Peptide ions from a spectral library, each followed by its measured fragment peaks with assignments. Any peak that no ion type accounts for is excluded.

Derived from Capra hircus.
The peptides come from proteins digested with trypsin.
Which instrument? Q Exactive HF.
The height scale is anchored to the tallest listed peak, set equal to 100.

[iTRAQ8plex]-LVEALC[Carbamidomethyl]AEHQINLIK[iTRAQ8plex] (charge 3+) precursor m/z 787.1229
110.071 <100> immonium H
418.293 <49> b1
451.315 <49> y1
717.441 <34> b4
646.405 <31> b3
1190.638 <29> b8
830.525 <26> b5
564.398 <25> y2
517.360 <19> b2
728.880 <14> b10²⁺ 13C
791.523 <14> y4
266.125 <14> int. HQ
728.377 <13> b10²⁺
305.209 <13> intact tag
1061.590 <12> b7
133.043 <11> immonium C(cam)
664.352 <11> b9²⁺
677.482 <10> y3
904.612 <10> y5
990.552 <9> b6
390.296 <9> a1
842.446 <8> b12²⁺ 13C
228.135 <7> int. IN
102.055 <6> immonium E
841.947 <5> b12²⁺
1032.665 <5> y6
300.155 <5> int. VEA
229.118 <4> int. VE
1015.647 <4> y6-NH3
489.366 <4> a2
Certainty: 99%

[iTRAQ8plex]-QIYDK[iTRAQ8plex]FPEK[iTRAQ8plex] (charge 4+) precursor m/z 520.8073
451.314 <100> y1
433.267 <99> b1
136.076 <80> immonium Y
305.208 <60> intact tag
677.410 <37> y3
546.352 <31> b2
339.208 <21> y3²⁺
628.874 <21> b5²⁺
580.358 <21> y2
824.445 <20> b4
101.071 <11> immonium Q
Certainty: 99%

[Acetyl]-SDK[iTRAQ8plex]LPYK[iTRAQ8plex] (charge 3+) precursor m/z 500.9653
677.373 <100> b3
305.209 <87> intact tag
451.315 <83> y1
711.431 <67> y3
227.066 <62> b2-H2O
614.378 <57> y2
649.378 <26> a3
136.076 <14> immonium Y
130.050 <13> b1
356.219 <12> y3²⁺
762.464 <7> a4
102.055 <7> a1
790.459 <6> b4
659.365 <5> b3-H2O
245.077 <4> b2
Certainty: 99%

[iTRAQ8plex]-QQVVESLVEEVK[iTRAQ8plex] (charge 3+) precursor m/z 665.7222
451.314 <100> y1
660.394 <84> b3
561.322 <82> b2
759.455 <61> b4
957.528 <59> b6-H2O
975.528 <51> b6
888.500 <48> b5
305.207 <45> intact tag
433.268 <42> b1
550.388 <38> y2
679.430 <33> y3
Certainty: 99%